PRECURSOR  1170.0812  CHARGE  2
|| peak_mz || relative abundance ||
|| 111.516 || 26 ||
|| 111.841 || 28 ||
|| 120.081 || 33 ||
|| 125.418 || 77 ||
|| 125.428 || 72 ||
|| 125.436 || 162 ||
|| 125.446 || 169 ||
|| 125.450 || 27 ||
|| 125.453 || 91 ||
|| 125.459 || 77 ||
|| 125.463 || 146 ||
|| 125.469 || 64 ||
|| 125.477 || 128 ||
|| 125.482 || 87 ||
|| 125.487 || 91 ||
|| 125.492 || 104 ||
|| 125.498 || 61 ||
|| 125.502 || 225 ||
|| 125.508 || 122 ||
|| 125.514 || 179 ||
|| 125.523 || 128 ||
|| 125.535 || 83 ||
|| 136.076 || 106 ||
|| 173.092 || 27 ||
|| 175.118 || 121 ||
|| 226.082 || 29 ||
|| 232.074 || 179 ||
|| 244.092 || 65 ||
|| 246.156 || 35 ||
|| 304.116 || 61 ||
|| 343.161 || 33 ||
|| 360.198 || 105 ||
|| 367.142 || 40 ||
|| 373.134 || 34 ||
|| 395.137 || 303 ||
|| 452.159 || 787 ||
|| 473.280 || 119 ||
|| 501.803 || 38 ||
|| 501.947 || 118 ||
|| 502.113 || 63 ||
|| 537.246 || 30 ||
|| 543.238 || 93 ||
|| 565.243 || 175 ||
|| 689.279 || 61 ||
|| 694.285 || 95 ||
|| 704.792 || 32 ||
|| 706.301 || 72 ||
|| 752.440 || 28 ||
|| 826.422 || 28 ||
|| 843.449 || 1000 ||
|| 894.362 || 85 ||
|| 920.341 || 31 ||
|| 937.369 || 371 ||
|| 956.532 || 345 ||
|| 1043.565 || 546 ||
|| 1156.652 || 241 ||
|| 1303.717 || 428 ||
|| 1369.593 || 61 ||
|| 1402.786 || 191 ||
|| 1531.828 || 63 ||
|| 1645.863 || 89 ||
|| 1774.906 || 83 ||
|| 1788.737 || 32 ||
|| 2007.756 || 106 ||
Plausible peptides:
  (carb)-GMYGIENEVFLSLPC(cam)ILNAR (0.99)
PTMs: carbamylation on the N-terminus and carbamidomethylation on C15
Calculated monoisotopic mass: 2338.1450 Da
Matched intensity: 65%
Cleavages seen: 16 of 19
From protein: L-lactate dehydrogenase B chain (LDHB, P07195)
Residues: 280-299
Measured neutral mass: 2338.148 Da
Order not fixed by the main ion series: G1-M2, P14-I16
Ions assigned: immonium F 120.081 | immonium Y 136.076 | y1 175.118 | int(EN-H2O) 226.082 | b2 232.074 | int(EN) 244.092 | y2 246.156 | int(NEV) 343.161 | y3 360.198 | a3 367.142 | int(ENE) 373.134 | b3 395.137 | b4 452.159 | y4 473.280 | a5 537.246 | b5 565.243 | b6 694.285 | y7-NH3 826.422 | y7 843.449 | b8-NH3 920.341 | b8 937.369 | y8 956.532 | y9 1043.565 | y10 1156.652 | y11 1303.717 | y12 1402.786 | y13 1531.828 | y14 1645.863 | y15 1774.906

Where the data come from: Derived from Homo sapiens. Sample details: material: Burkitt lymphoma cells; extract: whole proteome; method: Q Exactive LC-MS/MS. Enzymatic digestion was performed using trypsin. Fragmented by HCD.